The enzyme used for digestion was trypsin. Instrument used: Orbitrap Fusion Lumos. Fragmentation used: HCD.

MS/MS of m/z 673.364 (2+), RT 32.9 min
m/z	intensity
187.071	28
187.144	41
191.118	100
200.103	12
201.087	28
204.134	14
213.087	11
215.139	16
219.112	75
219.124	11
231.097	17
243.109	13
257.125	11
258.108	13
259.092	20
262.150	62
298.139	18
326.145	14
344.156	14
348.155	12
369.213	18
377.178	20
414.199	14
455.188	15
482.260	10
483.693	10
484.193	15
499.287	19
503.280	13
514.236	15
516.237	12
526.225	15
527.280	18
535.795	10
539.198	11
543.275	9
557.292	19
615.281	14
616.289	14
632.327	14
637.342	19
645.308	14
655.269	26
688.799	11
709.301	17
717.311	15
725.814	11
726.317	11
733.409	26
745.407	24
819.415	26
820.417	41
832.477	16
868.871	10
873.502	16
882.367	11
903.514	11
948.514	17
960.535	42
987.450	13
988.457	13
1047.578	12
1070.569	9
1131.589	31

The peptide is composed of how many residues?
The peptide has 12 residues.

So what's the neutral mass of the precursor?
Evaluating 2 × (m/z − 1.00728) gives 1344.713 Da.

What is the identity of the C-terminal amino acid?
Residue: lysine (K).

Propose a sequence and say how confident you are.
TLEEKIEGGLEK
Chance of being right: 99%

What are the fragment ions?
187.144 → a2
1131.589 → y10
745.407 → y7
557.292 → y10-H2O++
527.280 → b10-NH3++
873.502 → y8
215.139 → b2
632.327 → y6
503.280 → y5
535.795 → b10++
1070.569 → b10

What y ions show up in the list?
y5, y6, y7, y8 and y10.

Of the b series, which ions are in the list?
b2 and b10.